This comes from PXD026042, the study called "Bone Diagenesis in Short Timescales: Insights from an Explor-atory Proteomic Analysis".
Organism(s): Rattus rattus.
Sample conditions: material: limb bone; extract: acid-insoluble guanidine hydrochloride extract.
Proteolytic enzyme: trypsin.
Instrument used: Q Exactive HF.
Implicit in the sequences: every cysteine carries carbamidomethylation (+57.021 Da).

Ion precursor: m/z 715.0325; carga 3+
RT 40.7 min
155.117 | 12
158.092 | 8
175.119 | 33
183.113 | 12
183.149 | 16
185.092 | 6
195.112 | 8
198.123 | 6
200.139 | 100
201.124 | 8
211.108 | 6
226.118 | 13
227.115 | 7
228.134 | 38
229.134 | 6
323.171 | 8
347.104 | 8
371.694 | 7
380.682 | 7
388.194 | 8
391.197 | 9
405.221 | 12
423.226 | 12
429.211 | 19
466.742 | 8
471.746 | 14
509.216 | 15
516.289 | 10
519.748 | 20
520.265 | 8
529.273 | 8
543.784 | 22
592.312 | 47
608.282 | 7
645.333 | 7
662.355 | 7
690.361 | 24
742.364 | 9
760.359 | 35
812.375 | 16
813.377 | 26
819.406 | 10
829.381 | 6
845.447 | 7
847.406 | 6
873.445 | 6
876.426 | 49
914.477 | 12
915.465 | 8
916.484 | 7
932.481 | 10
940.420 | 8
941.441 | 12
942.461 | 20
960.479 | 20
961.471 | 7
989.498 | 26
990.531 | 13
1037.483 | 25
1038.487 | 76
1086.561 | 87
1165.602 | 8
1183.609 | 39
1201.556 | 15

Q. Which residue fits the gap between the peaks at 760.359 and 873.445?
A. Spacing 113.086 -> leucine or isoleucine (L/I), residue mass 113.084.

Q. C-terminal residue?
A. Arginine (R).

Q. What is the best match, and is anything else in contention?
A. SRGSKEN[Deamidated]LSPPLGECLLER
Reliability: 99%

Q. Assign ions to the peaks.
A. 158.092 y1-NH3 | 175.119 y1 | 183.113 internal LS-H2O | 185.092 internal SP | 195.112 internal PP | 201.124 internal LS | 227.115 b2-NH3 | 323.171 b6++ | 347.104 internal GEC | 380.682 b7++ | 388.194 b4 | 516.289 b5 | 520.265 b10-H2O++ | 529.273 b10++ | 543.784 y9++ | 592.312 y10++ | 645.333 b6 | 690.361 y5 | 760.359 b7 | 819.406 y6 | 845.447 a8 | 873.445 b8 | 876.426 y7 | 932.481 a9 | 942.461 b9-H2O | 960.479 b9 | 1086.561 y9 | 1165.602 y10-H2O | 1183.609 y10